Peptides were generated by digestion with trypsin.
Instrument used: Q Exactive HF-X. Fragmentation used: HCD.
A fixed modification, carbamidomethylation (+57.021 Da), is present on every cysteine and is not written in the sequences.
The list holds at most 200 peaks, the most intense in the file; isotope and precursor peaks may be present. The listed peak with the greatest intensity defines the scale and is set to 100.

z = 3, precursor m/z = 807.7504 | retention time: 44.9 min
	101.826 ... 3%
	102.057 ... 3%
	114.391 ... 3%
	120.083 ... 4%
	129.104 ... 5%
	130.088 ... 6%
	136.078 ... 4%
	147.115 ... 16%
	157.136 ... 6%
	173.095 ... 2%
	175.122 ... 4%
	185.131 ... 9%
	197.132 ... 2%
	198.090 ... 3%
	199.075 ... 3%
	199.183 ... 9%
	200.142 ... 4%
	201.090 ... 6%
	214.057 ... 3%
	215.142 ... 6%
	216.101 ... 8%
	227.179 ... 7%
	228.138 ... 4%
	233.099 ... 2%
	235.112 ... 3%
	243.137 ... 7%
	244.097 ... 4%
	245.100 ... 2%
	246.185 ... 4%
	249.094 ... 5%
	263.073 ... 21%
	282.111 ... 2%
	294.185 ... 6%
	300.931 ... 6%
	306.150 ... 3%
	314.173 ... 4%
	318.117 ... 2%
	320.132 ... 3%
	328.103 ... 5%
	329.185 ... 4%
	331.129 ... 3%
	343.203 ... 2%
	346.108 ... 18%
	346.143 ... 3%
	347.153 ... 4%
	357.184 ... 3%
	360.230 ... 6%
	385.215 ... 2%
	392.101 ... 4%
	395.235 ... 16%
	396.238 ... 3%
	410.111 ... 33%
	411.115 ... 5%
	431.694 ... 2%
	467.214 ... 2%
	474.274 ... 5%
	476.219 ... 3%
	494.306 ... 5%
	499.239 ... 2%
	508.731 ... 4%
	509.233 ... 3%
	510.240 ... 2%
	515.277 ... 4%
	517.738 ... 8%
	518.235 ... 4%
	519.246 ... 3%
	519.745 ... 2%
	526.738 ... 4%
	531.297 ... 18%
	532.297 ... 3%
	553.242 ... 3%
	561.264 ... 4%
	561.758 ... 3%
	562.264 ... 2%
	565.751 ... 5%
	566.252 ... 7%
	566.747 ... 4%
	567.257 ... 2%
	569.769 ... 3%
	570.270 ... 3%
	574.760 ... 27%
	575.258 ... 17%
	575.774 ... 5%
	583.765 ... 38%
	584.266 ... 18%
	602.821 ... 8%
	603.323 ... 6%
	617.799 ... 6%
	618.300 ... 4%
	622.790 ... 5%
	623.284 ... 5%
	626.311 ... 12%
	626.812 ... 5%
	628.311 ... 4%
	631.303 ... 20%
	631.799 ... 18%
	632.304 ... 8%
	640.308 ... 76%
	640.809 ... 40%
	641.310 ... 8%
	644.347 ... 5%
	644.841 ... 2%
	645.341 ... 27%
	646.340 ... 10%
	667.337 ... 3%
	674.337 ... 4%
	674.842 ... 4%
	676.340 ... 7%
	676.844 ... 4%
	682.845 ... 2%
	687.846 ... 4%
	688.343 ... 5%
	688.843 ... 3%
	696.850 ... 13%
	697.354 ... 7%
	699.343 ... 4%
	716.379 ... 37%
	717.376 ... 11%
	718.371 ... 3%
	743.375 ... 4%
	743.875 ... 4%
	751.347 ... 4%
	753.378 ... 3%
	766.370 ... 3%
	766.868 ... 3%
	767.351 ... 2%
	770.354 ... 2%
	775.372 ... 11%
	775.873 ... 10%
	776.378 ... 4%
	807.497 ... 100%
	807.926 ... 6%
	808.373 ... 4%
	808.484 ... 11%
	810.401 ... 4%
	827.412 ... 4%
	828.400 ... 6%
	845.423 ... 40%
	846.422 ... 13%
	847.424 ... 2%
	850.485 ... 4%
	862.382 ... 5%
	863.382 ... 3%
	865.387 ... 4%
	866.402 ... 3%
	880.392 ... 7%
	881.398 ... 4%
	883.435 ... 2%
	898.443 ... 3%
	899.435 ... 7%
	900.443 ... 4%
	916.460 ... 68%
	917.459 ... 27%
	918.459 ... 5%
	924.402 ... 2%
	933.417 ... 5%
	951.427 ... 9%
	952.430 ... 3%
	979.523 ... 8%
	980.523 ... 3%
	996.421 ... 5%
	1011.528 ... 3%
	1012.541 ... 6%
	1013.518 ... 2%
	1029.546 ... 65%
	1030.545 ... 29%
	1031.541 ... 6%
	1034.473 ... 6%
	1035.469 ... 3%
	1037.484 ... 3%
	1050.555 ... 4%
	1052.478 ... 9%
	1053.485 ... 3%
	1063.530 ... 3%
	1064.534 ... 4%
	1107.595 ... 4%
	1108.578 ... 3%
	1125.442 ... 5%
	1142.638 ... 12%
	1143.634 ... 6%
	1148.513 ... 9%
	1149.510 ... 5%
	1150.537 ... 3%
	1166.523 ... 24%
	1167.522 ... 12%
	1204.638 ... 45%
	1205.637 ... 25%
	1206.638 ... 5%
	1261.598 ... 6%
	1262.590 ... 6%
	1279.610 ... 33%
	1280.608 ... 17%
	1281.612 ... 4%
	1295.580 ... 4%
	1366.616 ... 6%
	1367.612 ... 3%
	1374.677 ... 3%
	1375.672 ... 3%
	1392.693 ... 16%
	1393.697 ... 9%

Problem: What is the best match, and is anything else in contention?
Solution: ELENHQEATNLIIAEANGNNVK
Confidence in the match: 99%
Other contenders: none found

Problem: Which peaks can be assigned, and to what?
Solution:
640.308  b(11)++
916.460  y(9)
1029.546  y(10)
845.423  y(8)
640.809  b(11)++ isotope
583.765  b(10)++
716.379  y(7)
1279.610  b(11)
1030.545  y(10) isotope
917.459  y(9) isotope
574.760  b(10)-H2O++
645.341  y(6)
1166.523  b(10)
631.303  b(11)-H2O++
631.799  b(11)-H2O++ isotope
584.266  b(10)++ isotope
531.297  y(5)
575.258  b(10)-H2O++ isotope
1280.608  b(11) isotope
1392.693  b(12)
147.115  y(1)
846.422  y(8) isotope
696.850  b(12)++
1142.638  y(11)
1167.522  b(10) isotope
717.376  y(7) isotope
646.340  y(6) isotope
199.183  int. LI-CO
185.131  int. IA
1148.513  b(10)-H2O
1052.478  b(9)
951.427  b(8)
1393.697  b(12) isotope
517.738  b(9)-H2O++
216.101  int. TN
641.310  b(11)++ 2nd isotope
632.304  b(11)-H2O++ 2nd isotope
880.392  b(7)
697.354  b(12)++ isotope
899.435  y(9)-NH3
227.179  int. LI
243.137  b(2)
1031.541  y(10) 2nd isotope
201.090  int. EA
828.400  y(8)-NH3
130.088  y(1)-NH3
157.136  int. IA-CO
1261.598  b(11)-H2O
1034.473  b(9)-H2O
360.230  y(3)
1262.590  b(11)-H2O isotope
215.142  a(2)
1143.634  y(11) isotope
688.343  b(12)-NH3++
129.104  y(1)-H2O
918.459  y(9) 2nd isotope
1149.510  b(10)-H2O isotope
623.284  b(5)
474.274  y(4)
933.417  b(8)-H2O
862.382  b(7)-H2O
751.347  b(6)
628.311  y(6)-NH3
246.185  y(2)
244.097  int. EN
314.173  int. IAE
329.185  int. TNL
827.412  y(8)-H2O
515.277  y(10)++
881.398  b(7) isotope
518.235  b(9)-H2O++ isotope
687.846  b(12)-H2O++
200.142  int. NL-CO
526.738  b(9)++
228.138  int. NL
1281.612  b(11) 2nd isotope
900.443  y(9)-NH3 isotope
476.219  b(8)++
357.184  int. LEN
1375.672  b(12)-NH3
532.297  y(5) isotope
102.057  a(1)
952.430  b(8) isotope
1011.528  y(10)-H2O
1053.485  b(9) isotope
898.443  y(9)-H2O
688.843  b(12)-NH3++ isotope
198.090  int. TN-H2O
1035.469  b(9)-H2O isotope
863.382  b(7)-H2O isotope
1374.677  b(12)-H2O
431.694  b(7)-H2O++
847.424  y(8) 2nd isotope
467.214  b(8)-H2O++
343.203  y(3)-NH3
385.215  int. IAEA
173.095  int. AT
Another precursor seems to contribute: M(ox)DM(ox)PGAEENLVTFK, charge 2, m/z 807.38; its peaks: b(2) 263.073, y(2) 294.185, y(3) 395.235, b(3) 410.111, y(4) 494.306, y(8) 979.523, y(9) 1050.555, y(11) 1204.638